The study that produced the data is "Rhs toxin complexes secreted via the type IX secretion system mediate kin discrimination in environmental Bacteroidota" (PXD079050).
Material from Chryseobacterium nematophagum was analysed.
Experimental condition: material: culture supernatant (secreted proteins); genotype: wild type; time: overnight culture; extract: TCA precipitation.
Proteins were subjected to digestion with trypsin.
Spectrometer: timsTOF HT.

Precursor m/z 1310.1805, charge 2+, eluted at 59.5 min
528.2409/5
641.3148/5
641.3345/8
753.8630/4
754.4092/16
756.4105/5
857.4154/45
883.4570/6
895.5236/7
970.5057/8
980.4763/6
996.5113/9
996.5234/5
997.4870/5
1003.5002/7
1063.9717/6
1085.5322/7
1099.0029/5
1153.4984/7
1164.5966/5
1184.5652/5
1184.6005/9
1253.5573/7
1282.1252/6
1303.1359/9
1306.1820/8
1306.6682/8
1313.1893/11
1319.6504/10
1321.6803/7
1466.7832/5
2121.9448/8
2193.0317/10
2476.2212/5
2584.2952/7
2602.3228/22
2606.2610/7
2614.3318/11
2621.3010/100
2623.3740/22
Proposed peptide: NLNDALIQ(deam)NPNLLVDIPC(cam)NELPK at M+1
Assignment confidence: 0.85
Competing matches: NLNDALIQNPN(deam)LLVDIPC(cam)NELPK at M+1 (0.05)
Molecular formula: C114H188N30O38S | Intensity explained: 27% | Bonds covered: 10 of 22 | Source protein: Uncharacterized protein (D1632_12735, A0A3M7L8Y0) | Protein positions: 361-383 | Taxon: Chryseobacterium nematophagum | Neutral mass: 2618.346 Da (M+1 peak) | Stretches of unproven order: N1-A5, P10-L12, P17-K23
Fragment assignments, assuming the first:
* 528.2409 = b5
* 641.3345 = b6
* 754.4092 = b7
* 857.4154 = y7
* 883.4570 = b8
* 970.5057 = y8
* 980.4763 = b9-NH3
* 997.4870 = b9
* 1085.5322 = y9
* 1184.6005 = y10
* 1321.6803 = b12